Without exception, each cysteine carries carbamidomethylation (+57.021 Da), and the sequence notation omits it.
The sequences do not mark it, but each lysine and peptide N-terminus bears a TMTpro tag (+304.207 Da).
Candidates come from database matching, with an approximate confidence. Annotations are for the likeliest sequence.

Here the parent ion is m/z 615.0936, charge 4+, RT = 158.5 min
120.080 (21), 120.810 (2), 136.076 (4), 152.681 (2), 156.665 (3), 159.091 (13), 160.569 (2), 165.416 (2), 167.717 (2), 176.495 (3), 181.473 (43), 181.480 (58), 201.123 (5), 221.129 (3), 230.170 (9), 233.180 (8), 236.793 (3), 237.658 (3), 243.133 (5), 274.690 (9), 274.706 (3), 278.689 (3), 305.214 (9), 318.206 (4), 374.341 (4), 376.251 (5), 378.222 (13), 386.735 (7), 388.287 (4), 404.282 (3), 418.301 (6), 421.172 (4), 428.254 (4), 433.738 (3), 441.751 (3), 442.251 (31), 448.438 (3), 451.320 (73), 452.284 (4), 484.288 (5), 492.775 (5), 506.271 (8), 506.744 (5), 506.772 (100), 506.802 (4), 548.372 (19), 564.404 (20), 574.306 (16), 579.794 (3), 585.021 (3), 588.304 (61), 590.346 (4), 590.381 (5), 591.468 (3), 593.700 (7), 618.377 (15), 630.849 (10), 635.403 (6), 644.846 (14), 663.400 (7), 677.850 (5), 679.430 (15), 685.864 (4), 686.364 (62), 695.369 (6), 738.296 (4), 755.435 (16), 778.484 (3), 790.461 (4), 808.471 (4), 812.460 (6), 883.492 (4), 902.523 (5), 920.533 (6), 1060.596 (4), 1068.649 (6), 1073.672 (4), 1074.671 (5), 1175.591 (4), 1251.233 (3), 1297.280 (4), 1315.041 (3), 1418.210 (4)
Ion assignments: 506.772 (b_6++), 451.320 (y_1), 686.364 (b_9-H2O++), 588.304 (b_7++), 442.251 (b_5++), 120.080 (F immonium), 564.404 (y_2), 755.435 (b_4), 679.430 (y_3), 618.377 (b_3), 644.846 (b_8++), 378.222 (b_4++), 305.214 (whole tag), 695.369 (b_9++), 376.251 (b_1), 243.133 (internal LE), 590.381 (a_3), 808.471 (y_4), 883.492 (b_5), 790.461 (y_4-H2O), 421.172 (internal QEY), 136.076 (Y immonium), 1175.591 (b_7), 579.794 (b_7-NH3++), 433.738 (b_5-NH3++)
Rank 1: ALEHQEYITFLEDLK
Estimated probability: 0.99
Formula: C101[13C]14H179N21[15N]4O33; Monoisotopic mass: 2456.3448 Da; Error: +0.2 ppm; Intensity explained: 57%; Backbone bonds with an ion: 12 of 14; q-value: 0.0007; Stretches of unproven order: L2-E3, F10-L11

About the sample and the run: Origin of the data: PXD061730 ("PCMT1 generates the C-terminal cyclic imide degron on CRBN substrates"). The study's record names Homo sapiens and Mus musculus. Recorded for this sample: run type: fraction series; material: hippocampus; tmt channels: wild type and Crbn knockout mice (4 each); fraction: 10. Peptides were generated by digestion with trypsin. These are HCD spectra acquired on Orbitrap Eclipse.